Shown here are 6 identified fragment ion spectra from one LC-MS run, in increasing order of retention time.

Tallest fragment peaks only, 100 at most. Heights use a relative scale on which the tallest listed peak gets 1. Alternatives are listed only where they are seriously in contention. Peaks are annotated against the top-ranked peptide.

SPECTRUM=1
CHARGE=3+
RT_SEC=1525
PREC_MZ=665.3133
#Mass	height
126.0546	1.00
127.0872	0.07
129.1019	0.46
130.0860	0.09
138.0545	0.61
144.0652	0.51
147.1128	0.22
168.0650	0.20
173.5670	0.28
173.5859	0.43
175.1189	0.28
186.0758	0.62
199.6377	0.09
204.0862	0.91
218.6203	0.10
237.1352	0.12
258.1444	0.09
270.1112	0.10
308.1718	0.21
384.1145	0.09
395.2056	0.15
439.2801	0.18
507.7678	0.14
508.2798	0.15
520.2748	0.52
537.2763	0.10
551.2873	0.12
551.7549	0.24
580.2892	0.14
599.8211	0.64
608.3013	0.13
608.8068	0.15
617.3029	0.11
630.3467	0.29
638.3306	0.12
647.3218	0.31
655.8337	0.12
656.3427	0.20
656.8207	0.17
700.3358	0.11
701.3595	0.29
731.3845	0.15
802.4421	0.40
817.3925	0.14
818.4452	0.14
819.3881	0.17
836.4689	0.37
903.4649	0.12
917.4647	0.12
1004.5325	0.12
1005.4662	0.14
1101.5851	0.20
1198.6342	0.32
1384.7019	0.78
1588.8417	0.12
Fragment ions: 147.1128 y1 | 630.3467 y6 | 731.3845 y7 | 802.4421 y8 | 903.4649 y9 | 1004.5325 y10 | 1101.5851 y11 | 551.2873 y11++ | 1198.6342 y12 | 599.8211 y12++ | 129.1019 y1-H2O | 130.0860 y1-NH3 | 258.1444 y5-H2O++ | 138.0545 oxonium HexNAc fragment | 144.0652 oxonium HexNAc fragment | 168.0650 oxonium HexNAc-2H2O | 186.0758 oxonium HexNAc-H2O | 204.0862 oxonium HexNAc | 1384.7019 Y0
Candidates:
  DAPPTTATPVTADK with O-linked sugar of composition HexNAc3 (+609.238 Da); the site is not settled (fairly confident, 90%)
Observed mass: 1992.918 Da

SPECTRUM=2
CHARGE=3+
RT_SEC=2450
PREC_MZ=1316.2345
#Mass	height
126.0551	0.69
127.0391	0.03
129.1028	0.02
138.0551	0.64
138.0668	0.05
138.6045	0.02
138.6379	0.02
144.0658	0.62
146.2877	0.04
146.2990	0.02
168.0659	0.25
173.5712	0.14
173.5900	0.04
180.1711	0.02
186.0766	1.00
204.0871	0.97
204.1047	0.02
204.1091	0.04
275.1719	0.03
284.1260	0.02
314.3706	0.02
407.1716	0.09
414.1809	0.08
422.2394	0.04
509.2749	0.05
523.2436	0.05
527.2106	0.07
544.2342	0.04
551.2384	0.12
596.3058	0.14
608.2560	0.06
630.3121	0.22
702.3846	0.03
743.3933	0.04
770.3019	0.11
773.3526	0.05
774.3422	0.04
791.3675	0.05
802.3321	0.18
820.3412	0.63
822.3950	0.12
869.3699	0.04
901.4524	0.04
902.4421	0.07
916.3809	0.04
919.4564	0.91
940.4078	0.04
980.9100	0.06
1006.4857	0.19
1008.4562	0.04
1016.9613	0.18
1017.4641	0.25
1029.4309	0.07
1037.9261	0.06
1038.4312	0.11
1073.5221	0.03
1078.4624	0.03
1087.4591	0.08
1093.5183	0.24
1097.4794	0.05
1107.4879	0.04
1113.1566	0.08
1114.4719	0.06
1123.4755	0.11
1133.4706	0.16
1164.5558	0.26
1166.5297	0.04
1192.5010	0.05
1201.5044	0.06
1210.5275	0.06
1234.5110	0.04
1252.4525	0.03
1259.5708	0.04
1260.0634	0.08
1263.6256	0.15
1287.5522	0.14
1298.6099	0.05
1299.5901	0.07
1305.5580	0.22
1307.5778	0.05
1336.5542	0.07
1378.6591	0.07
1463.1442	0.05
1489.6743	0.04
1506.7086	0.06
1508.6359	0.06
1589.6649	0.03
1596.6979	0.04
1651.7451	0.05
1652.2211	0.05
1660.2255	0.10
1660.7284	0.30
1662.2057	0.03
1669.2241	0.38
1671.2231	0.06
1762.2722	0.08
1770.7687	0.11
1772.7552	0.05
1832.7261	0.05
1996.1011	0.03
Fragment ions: 275.1719 y2 | 422.2394 y3 | 509.2749 y4 | 596.3058 y5 | 822.3950 y7 | 919.4564 y8 | 1006.4857 y9 | 1093.5183 y10 | 1164.5558 y11 | 1263.6256 y12 | 1378.6591 y13 | 1506.7086 y14 | 1016.9613 y19++ | 1259.5708 y24++ | 414.1809 b3 | 551.2384 b4 | 608.2560 b5 | 820.3412 b7 | 1133.4706 b10 | 1234.5110 b11 | 1305.5580 b12 | 916.3809 b17++ | 1037.9261 b19++ | 1087.4591 b20++ | 129.1028 y1-H2O | 901.4524 y8-H2O | 1489.6743 y14-NH3 | 1008.4562 y19-NH3++ | 802.3321 b7-H2O | 1287.5522 b12-H2O | 1078.4624 b20-H2O++ | 1114.4719 b21-NH3++ | 1201.5044 b23-NH3++ | 523.2436 a4 | 138.0551 oxonium HexNAc fragment | 144.0658 oxonium HexNAc fragment | 168.0659 oxonium HexNAc-2H2O | 186.0766 oxonium HexNAc-H2O | 204.0871 oxonium HexNAc | 1113.1566 Y0+++ | 1669.2241 Y0++ | 1770.7687 Y1++ | 284.1260 internal PGE | 407.1716 internal HGPD | 527.2106 internal PGEQD | 1017.4641 y19++ isotope | 1038.4312 b19++ isotope | 1260.0634 y24++ isotope
Candidates:
  EFHHGPDPTDTAPGEQDQDVASSPPESSFQK plus O-linked sugar of composition HexNAc3 (+609.238 Da), site not determined (fairly confident, 90%)
Observed mass: 3945.682 Da

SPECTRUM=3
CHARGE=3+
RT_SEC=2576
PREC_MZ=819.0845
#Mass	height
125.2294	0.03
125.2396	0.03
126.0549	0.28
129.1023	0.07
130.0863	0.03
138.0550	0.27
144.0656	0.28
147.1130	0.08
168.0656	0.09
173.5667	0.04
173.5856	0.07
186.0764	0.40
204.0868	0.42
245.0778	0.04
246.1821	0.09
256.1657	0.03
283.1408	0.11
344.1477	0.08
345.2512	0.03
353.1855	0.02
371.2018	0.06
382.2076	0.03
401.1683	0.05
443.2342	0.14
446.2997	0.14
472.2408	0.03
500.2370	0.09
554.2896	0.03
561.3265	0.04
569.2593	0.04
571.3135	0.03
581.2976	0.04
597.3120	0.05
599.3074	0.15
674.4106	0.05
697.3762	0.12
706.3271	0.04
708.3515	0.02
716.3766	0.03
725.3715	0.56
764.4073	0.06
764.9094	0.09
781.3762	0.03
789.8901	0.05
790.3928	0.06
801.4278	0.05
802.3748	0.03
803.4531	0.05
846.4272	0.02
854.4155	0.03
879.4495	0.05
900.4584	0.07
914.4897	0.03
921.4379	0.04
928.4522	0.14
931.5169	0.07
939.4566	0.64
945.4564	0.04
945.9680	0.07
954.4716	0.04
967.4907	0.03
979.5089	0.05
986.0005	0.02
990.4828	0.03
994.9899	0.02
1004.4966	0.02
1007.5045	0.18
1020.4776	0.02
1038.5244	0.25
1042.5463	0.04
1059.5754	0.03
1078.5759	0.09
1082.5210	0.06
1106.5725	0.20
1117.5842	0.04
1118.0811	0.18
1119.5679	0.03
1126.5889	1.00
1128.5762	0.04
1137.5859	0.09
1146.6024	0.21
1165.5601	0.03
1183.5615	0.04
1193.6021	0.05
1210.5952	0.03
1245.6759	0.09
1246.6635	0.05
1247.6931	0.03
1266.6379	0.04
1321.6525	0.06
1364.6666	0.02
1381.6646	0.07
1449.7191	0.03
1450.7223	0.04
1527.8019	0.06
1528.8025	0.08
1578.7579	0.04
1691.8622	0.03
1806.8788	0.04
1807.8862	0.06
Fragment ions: 147.1130 y1 | 246.1821 y2 | 345.2512 y3 | 446.2997 y4 | 561.3265 y5 | 674.4106 y6 | 803.4531 y7 | 931.5169 y8 | 1059.5754 y9 | 1146.6024 y10 | 1245.6759 y11 | 1527.8019 y14 | 764.4073 y14++ | 443.2342 b5 | 597.3120 b7 | 725.3715 b8 | 879.4495 b10 | 1007.5045 b11 | 1106.5725 b12 | 1193.6021 b13 | 1321.6525 b14 | 1449.7191 b15 | 1578.7579 b16 | 789.8901 b16++ | 1691.8622 b17 | 846.4272 b17++ | 1806.8788 b18 | 954.4716 b19++ | 129.1023 y1-H2O | 130.0863 y1-NH3 | 914.4897 y8-NH3 | 1042.5463 y9-NH3 | 1128.5762 y10-H2O | 708.3515 b8-NH3 | 990.4828 b11-NH3 | 781.3762 b16-NH3++ | 945.4564 b19-H2O++ | 945.9680 b19-NH3++ | 994.9899 b20-H2O++ | 697.3762 a8 | 979.5089 a11 | 1078.5759 a12 | 138.0550 oxonium HexNAc fragment | 144.0656 oxonium HexNAc fragment | 168.0656 oxonium HexNAc-2H2O | 186.0764 oxonium HexNAc-H2O | 204.0868 oxonium HexNAc | 1126.5889 Y0++ | 283.1408 internal PGQ | 382.2076 internal PGQV | 764.9094 y14++ isotope | 790.3928 b16++ isotope | 1450.7223 b15 isotope | 1528.8025 y14 isotope | 1807.8862 b18 isotope
Candidates:
  RGAGTPGQPGQVSQQELDTVVK plus O-linked sugar of composition HexNAc1 (+203.079 Da), site not determined (fairly confident, 90%)
Observed mass: 2454.232 Da

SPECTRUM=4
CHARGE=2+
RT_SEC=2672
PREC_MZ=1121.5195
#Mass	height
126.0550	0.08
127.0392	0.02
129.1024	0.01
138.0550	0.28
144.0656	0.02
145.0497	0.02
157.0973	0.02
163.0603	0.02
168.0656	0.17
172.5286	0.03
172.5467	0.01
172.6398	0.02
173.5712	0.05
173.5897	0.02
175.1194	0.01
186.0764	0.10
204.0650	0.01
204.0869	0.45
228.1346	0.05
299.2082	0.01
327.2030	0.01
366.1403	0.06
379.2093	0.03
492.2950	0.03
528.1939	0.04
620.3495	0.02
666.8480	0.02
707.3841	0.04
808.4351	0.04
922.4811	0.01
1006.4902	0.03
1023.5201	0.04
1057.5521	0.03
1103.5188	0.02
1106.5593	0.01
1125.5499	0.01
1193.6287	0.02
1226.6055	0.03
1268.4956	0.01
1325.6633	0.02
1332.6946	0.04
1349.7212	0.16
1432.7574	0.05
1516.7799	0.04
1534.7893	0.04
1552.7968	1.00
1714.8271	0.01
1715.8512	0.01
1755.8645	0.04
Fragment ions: 175.1194 y1 | 379.2093 y3 | 492.2950 y4 | 620.3495 y5 | 707.3841 y6 | 808.4351 y7 | 922.4811 y8 | 1023.5201 y9 | 1193.6287 y11 | 157.0973 b2 | 228.1346 b3 | 327.2030 b4 | 1006.4902 y9-NH3 | 129.1024 a2 | 299.2082 a4 | 138.0550 oxonium HexNAc fragment | 144.0656 oxonium HexNAc fragment | 168.0656 oxonium HexNAc-2H2O | 186.0764 oxonium HexNAc-H2O | 204.0869 oxonium HexNAc | 366.1403 oxonium HexHexNAc | 528.1939 oxonium Hex2HexNAc | 1349.7212 Y0 | 1552.7968 Y1 | 1755.8645 Y2
Candidates:
  GVAVTN[Glycan:HexNAc2Hex3]TSQLGFR (fairly confident, 90%)
Molecular formula: C92H152N20O44
Protein: P2X purinoceptor 4 (P2rx4, Q9JJX6)
Observed mass: 2241.024 Da

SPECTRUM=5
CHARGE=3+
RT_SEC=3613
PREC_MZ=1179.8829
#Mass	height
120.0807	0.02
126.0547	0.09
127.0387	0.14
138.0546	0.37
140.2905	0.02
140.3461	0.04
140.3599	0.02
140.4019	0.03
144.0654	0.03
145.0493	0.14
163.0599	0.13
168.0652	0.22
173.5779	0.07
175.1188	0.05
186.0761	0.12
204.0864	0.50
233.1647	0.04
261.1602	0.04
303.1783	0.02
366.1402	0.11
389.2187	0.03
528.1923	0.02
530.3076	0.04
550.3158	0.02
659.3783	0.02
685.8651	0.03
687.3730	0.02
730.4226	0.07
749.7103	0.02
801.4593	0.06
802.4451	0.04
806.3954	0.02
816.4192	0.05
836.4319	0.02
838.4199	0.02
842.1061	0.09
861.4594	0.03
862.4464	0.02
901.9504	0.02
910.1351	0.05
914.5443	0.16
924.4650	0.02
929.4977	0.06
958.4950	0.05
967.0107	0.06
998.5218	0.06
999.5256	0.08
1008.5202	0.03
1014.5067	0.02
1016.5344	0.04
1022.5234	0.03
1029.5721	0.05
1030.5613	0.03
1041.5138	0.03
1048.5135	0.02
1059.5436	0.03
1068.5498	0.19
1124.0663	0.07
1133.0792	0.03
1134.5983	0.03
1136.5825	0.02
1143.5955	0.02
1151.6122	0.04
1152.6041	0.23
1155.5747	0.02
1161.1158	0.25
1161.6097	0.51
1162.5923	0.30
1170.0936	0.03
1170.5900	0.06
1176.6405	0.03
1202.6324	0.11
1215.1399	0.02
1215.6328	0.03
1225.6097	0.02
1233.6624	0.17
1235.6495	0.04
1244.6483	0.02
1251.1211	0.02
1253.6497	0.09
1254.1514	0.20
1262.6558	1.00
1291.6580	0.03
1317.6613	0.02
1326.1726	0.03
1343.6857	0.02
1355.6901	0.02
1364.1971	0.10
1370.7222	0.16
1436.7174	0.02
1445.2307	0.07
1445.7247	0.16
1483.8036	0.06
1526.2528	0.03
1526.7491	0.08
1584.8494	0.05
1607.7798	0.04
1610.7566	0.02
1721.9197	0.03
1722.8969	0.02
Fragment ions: 175.1188 y1 | 303.1783 y2 | 530.3076 y4 | 730.4226 y6 | 801.4593 y7 | 914.5443 y8 | 1029.5721 y9 | 1176.6405 y10 | 1233.6624 y11 | 1370.7222 y12 | 685.8651 y12++ | 1483.8036 y13 | 1584.8494 y14 | 1721.9197 y15 | 861.4594 y15++ | 967.0107 y17++ | 261.1602 b2 | 389.2187 b3 | 838.4199 b7 | 958.4950 y17-NH3++ | 1022.5234 y18-NH3++ | 233.1647 a2 | 138.0546 oxonium HexNAc fragment | 144.0654 oxonium HexNAc fragment | 168.0652 oxonium HexNAc-2H2O | 186.0761 oxonium HexNAc-H2O | 204.0864 oxonium HexNAc | 366.1402 oxonium HexHexNAc | 528.1923 oxonium Hex2HexNAc | 842.1061 Y1+++ | 1161.1158 Y0++ | 1262.6558 Y1++ | 1364.1971 Y2++ | 1445.2307 Y3++ | 1526.2528 Y4++ | 120.0807 imm F | 1161.6097 Y0++ isotope | 1445.7247 Y3++ isotope | 1526.7491 Y4++ isotope
Candidates:
  LFQPN[Glycan:HexNAc2Hex5]HTIHGFDLASINIQR (fairly confident, 90%)
Molecular formula: C151H237N33O64
Protein: Lactoperoxidase (Lpo, Q5SW46)
Observed mass: 3536.627 Da

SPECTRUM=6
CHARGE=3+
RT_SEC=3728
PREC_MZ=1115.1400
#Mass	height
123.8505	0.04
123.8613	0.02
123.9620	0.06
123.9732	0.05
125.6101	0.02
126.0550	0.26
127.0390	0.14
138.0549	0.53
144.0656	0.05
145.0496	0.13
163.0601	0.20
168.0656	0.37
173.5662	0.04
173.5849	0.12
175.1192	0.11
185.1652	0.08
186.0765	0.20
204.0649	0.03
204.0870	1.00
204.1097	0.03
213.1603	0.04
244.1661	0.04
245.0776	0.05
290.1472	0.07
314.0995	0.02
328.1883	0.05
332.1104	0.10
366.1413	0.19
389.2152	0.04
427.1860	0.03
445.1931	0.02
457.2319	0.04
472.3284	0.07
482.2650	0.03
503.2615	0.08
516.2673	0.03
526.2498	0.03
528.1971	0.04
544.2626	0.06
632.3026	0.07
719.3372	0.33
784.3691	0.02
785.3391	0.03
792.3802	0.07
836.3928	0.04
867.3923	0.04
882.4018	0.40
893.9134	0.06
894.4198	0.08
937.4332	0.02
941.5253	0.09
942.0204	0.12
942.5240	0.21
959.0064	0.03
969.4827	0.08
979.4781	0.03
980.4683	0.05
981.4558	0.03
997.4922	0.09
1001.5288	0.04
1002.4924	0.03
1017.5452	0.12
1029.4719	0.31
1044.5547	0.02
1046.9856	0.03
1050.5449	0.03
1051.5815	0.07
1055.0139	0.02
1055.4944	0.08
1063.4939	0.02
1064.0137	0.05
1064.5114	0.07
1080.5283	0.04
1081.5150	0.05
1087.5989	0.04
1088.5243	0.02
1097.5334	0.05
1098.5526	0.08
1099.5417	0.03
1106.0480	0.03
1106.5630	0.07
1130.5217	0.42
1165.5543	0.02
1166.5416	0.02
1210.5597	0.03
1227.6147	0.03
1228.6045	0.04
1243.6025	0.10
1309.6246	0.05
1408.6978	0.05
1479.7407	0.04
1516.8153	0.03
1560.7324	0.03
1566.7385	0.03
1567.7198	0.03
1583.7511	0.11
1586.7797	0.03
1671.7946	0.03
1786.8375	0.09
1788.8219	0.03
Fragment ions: 175.1192 y1 | 290.1472 y2 | 389.2152 y3 | 503.2615 y4 | 632.3026 y5 | 719.3372 y6 | 882.4018 y7 | 1029.4719 y8 | 1130.5217 y9 | 1243.6025 y10 | 1583.7511 y13 | 792.3802 y13++ | 213.1603 b2 | 328.1883 b3 | 457.2319 b4 | 544.2626 b5 | 997.4922 b9 | 1098.5526 b10 | 526.2498 b5-H2O | 979.4781 b9-H2O | 980.4683 b9-NH3 | 1080.5283 b10-H2O | 1081.5150 b10-NH3 | 185.1652 a2 | 516.2673 a5 | 138.0549 oxonium HexNAc fragment | 144.0656 oxonium HexNAc fragment | 168.0656 oxonium HexNAc-2H2O | 186.0765 oxonium HexNAc-H2O | 204.0870 oxonium HexNAc | 366.1413 oxonium HexHexNAc | 528.1971 oxonium Hex2HexNAc | 1064.0137 Y0++ | 1165.5543 Y1++ | 245.0776 internal DE | 314.0995 internal DES-H2O | 332.1104 internal DES | 1064.5114 Y0++ isotope
Candidates:
  LVDESPEN[Glycan:HexNAc2Hex5]LTFYSENVDR (fairly confident, 90%)
Molecular formula: C138H215N25O70
Protein: Odorant-binding protein 1a (Obp1a, Q9D3H2)
Observed mass: 3342.398 Da

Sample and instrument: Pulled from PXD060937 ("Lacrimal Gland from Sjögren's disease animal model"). The sample is from Mus musculus. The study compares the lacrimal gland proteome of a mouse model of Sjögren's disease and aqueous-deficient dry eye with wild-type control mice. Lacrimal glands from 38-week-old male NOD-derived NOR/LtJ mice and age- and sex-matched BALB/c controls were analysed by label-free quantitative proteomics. Recorded for this sample: material: lacrimal gland; strain: BALB/c; health: healthy control; time: 38 weeks of age; extract: urea lysate, S-Trap tryptic digest. The protease used was trypsin. Instrument: Orbitrap Fusion ETD; fragmentation: HCD.